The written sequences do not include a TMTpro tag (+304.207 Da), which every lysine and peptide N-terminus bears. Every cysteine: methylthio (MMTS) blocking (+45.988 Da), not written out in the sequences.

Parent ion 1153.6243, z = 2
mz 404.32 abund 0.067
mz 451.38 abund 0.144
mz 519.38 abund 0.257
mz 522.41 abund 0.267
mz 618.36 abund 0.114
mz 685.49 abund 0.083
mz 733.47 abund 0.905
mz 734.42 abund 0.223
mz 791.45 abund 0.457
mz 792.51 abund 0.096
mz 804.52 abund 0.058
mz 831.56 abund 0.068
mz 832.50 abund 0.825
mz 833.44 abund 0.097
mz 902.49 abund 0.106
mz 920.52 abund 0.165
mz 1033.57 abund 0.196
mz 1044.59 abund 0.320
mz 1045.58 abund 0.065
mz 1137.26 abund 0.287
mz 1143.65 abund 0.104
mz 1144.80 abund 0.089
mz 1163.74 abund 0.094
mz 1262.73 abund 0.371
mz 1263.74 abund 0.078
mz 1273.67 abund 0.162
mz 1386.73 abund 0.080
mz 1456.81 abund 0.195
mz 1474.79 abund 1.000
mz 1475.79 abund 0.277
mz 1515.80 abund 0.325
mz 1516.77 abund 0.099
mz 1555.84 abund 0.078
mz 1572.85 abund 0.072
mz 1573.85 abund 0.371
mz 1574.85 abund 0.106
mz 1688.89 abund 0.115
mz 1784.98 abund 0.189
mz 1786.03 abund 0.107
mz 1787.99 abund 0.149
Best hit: no confident match
Measured neutral mass: 2305.234 Da

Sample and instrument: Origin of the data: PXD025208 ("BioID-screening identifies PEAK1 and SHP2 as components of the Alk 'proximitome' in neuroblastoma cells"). The sample comes from Homo sapiens. The enzyme used for digestion was trypsin. Peptides were fragmented with CID and the spectra were recorded on Orbitrap Fusion Lumos. Fragment m/z values are accurate only to about 0.5.